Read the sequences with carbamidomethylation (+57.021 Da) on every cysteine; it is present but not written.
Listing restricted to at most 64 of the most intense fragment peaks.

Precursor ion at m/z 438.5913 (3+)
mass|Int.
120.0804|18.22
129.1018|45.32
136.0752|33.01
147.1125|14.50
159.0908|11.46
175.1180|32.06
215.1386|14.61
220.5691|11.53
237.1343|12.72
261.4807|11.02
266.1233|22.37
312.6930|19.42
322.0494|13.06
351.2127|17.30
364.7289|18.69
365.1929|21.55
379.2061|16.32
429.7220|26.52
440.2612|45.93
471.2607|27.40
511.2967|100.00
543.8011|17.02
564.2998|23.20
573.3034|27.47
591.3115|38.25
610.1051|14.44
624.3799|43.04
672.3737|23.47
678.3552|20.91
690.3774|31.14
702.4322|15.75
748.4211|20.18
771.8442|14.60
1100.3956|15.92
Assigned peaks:
147.1125  y1+
440.2612  y4+
511.2967  y5+
624.3799  y6+
312.6930  y6++
543.8011  y10++
591.3115  b5+
690.3774  b6+
129.1018  y1-H2O+
573.3034  b5-H2O+
672.3737  b6-H2O+
237.1343  internal HV
266.1233  internal AGH
365.1929  internal AGHV
379.2061  internal LAGH
120.0804  immonium F
Matches: {"KVFESVLAGHVK": "99%"}
PTMs: none; Chemical formula: C61H100N16O16; Precursor mass error: +1.3 ppm; Intensity explained: 59%; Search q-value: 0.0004; Source protein: 3-beta hydroxysteroid dehydrogenase/isomerase family protein (MSMEG_5228, A0R2T6); Position in protein: 193-204

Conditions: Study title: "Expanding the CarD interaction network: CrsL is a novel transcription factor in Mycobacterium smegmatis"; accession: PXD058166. Source species: Mycolicibacterium smegmatis. Anti-FLAG M2 resin immunoprecipitation from lysates, elution with 3x FLAG peptide, tryptic digestion; nanoLC on Acclaim PepMap100 50 cm column coupled to Orbitrap Fusion Lumos, label-free. Proteins were subjected to digestion with trypsin. The fragmentation method was HCD, and the measurements were made on Orbitrap Fusion Lumos.